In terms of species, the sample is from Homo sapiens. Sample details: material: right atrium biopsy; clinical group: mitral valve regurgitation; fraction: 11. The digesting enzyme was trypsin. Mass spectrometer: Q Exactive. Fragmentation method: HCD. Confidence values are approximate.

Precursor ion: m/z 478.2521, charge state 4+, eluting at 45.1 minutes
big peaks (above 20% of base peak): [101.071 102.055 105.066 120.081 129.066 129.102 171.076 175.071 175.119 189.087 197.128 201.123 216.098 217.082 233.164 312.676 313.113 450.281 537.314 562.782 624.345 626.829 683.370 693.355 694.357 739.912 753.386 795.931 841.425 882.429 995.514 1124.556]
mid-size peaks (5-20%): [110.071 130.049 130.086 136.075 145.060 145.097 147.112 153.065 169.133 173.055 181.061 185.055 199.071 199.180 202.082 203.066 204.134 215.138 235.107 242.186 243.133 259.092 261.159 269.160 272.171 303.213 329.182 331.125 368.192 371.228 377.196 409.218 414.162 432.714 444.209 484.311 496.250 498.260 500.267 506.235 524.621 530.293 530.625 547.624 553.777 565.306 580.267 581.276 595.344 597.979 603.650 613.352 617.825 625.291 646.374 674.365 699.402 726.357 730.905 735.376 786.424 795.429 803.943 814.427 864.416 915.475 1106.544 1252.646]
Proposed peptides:
  TDSQILKELEESSFRK: 0.99
Molecular formula: C82H136N22O30
Share of listed intensity explained: 68%
Backbone bonds with an ion: 15 of 15
Protein: Insulin receptor (INSR, P06213)
Position in protein: 715-730
Neutral mass: 1908.979 Da
Residues the ladder does not order: none
Fragment annotation: [(101.071, "imm. Q"), (102.055, "imm. E"), (120.081, "imm. F"), (129.102, "y1-H2O"), (130.086, "y1-NH3"), (147.112, "y1"), (175.071, "int. SS"), (185.055, "int. DS-H2O"), (189.087, "a2"), (199.071, "b2-H2O"), (203.066, "int. DS"), (215.138, "int. EL-CO"), (216.098, "int. SQ"), (217.082, "b2"), (235.107, "int. SF"), (242.186, "int. LK"), (243.133, "int. EL"), (259.092, "int. EE"), (269.160, "y4++"), (303.213, "y2"), (312.676, "y5++"), (313.113, "int. DSQ-H2O"), (329.182, "int. SQI"), (331.125, "int. DSQ"), (368.192, "y6-H2O++"), (371.228, "int. LKE"), (377.196, "y6++"), (414.162, "b4-H2O"), (432.714, "y7-H2O++"), (444.209, "int. DSQI"), (450.281, "y3"), (484.311, "int. ILKE"), (498.260, "y8++"), (500.267, "int. KELE"), (537.314, "y4"), (553.777, "y9-H2O++"), (562.782, "y9++"), (565.306, "y14+++"), (603.650, "y15+++"), (617.825, "y10-H2O++"), (624.345, "y5"), (626.829, "y10++"), (674.365, "y11-H2O++"), (683.370, "y11++"), (730.905, "y12-H2O++"), (735.376, "y6-H2O"), (739.912, "y12++"), (753.386, "y6"), (795.429, "y13-NH3++"), (795.931, "y13-NH3++ isotope"), (803.943, "y13++"), (864.416, "y7-H2O"), (882.429, "y7"), (915.475, "b8"), (995.514, "y8"), (1106.544, "y9-H2O"), (1124.556, "y9"), (1252.646, "y10")]